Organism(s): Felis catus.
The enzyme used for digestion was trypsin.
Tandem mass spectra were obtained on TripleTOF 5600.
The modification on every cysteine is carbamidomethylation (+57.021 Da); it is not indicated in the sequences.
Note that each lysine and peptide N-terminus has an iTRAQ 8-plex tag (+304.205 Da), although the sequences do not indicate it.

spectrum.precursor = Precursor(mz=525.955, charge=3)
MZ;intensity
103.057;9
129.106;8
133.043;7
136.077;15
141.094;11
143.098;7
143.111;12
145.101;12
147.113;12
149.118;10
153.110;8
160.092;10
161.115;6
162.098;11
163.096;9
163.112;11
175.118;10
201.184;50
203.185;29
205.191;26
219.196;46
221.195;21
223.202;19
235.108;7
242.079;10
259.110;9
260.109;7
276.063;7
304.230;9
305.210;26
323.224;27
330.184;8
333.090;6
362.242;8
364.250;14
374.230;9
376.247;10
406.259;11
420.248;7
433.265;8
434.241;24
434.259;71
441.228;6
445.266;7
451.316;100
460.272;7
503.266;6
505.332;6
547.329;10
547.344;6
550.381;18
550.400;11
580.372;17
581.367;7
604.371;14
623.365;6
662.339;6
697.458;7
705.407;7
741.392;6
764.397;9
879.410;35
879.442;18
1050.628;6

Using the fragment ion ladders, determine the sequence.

With a charge of 3+, the precursor at m/z 525.955 amounts to 1574.843 Da as a neutral molecule.

The y series is read from the C-terminus and starts from water plus a proton (19.018):
y1 451.316: +432.298 = K(+304.21)
y2 550.381: +99.065 = V
y3 697.458: +147.077 = F
Subtract the last y ion from the whole peptide (MH+): 878.39 = a gap, left open

b series, reading in from the N-terminus, initial value a proton (1.007):
b1 434.259: +433.252 = E with the terminal +304.21
b2 547.344: +113.085 = L/I
b3 604.371: +57.027 = G
b4 764.397: +160.026 = C(+57.02)
b5 879.410: +115.013 = D
MH+ minus water minus the last b ion: 678.43 = a gap, left open

It matches ELGCDFVK, which is 1574.859 Da by calculation. The mass differences alone cannot distinguish L from I.

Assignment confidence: 0.99
Annotation: C(cam) immonium (133.04), int. GCD (333.09), a1 (406.26), b1 (434.26), y1 (451.32), b2 (547.34), y2 (550.38), b3 (604.37), y3 (697.46), b4 (764.40), b5 (879.41)